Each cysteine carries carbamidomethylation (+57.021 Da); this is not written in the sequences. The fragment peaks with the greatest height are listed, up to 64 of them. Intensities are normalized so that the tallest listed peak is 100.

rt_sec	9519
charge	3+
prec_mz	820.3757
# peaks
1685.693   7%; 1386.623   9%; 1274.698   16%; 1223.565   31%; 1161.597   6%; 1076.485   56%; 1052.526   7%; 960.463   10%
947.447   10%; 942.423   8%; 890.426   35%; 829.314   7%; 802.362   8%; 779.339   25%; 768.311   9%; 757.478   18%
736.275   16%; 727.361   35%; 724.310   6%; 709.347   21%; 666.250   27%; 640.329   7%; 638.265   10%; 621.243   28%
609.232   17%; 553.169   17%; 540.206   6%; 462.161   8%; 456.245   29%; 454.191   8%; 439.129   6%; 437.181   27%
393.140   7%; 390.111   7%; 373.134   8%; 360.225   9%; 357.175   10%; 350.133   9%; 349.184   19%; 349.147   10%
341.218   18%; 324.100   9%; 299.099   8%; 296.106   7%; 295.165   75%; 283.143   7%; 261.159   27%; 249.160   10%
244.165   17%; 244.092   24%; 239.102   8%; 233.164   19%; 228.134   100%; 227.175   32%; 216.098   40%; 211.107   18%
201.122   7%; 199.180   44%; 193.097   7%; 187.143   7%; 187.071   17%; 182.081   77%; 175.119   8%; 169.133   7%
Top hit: VQIDPSSYGEFYGGDCYIILY (0.99)
PTMs: only the fixed ones
Elemental formula: C114H159N23O36S
Protein match: Scinderin (Scin, Q60604)
Location: 409-429
Organism: Mus musculus
Observed mass: 2458.105 Da
Cleavage: one end was not made by the enzyme
Fragment ions: 228.13: b2; 182.08: y1; 295.17: y2; 1076.49: b10; 199.18: int(II-CO); 727.36: b7; 890.43: b8; 227.18: int(II); 1223.57: b11; 456.25: b4; 709.35: b7-H2O; 341.22: b3; 211.11: b2-NH3; 187.07: int(GE); 357.18: int(QID); 947.45: b9; 1386.62: b12; 350.13: int(YGE); 324.10: int(CY); 393.14: int(YGGD); 296.11: int(CY-CO); 640.33: b6; 439.13: int(DCY)

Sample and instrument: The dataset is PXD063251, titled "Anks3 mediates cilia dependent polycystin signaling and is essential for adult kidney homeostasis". The sample under study is from Mus musculus. Conditions of this sample: strain: Pkd1 flox/flox; Pax8rtTA; TetOCre; material: primary kidney cell culture; extract: anti-Anks3 immunoprecipitate, 75 kDa gel band. The peptides come from proteins digested with trypsin. MS/MS acquired on Q Exactive Plus.